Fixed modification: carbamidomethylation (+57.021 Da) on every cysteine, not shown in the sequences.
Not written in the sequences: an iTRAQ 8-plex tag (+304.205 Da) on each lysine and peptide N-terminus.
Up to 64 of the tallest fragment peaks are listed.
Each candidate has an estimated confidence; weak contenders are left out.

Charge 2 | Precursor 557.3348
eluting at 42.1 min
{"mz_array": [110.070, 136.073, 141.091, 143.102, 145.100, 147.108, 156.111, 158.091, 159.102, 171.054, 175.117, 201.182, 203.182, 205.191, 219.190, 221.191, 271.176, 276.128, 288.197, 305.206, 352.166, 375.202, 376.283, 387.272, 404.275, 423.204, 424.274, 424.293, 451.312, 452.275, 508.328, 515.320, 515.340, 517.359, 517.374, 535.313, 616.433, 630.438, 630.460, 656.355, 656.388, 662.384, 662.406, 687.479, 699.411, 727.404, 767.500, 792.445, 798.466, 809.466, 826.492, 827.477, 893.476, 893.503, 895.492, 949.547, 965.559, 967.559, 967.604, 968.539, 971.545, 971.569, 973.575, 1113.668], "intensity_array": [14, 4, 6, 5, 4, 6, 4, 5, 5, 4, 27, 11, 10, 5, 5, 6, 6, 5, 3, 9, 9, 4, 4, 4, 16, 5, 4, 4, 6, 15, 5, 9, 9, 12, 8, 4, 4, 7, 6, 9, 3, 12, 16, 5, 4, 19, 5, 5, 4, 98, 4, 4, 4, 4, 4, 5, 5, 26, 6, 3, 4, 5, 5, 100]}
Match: FFGAVLR
Posterior probability: 98%
Modified residues: only the fixed ones
Calculated mass: 1112.6649 Da
Bonds covered: 6 of 6
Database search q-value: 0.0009
Protein: Prolyl 3-hydroxylase 1 (P3h1, Q3V1T4)
Location: 112-118
Precursor neutral mass: 1112.655 Da
Order taken from the database: none
Fragment assignments:
175.12: y1 +R
288.20: y2 +L
387.27: y3 +V
515.32: y5 +GA
662.41: y6 +F
452.28: b1 +F
656.36: b3 +FG
727.40: b4 +A
826.49: b5 +V
158.09: y1-NH3
271.18: y2-NH3
424.29: a1
699.41: a4
1113.67: p

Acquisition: Sampled organism(s): Mus musculus. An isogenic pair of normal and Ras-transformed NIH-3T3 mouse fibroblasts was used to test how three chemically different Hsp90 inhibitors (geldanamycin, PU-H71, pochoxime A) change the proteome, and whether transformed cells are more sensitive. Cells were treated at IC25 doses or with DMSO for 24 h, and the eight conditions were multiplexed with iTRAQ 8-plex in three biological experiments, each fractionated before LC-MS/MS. The sample: material: cultured fibroblast cells; time: 24 h treatment; medium: DMEM with 10% fetal bovine serum; mixed in run: normal NIH-3T3 and Ras-transformed NIH-3T3 cells treated with vehicle (DMSO), geldanamycin, PU-H71 or pochoxime A. Proteins were subjected to digestion with trypsin. Mass spectrometer used: TripleTOF 5600.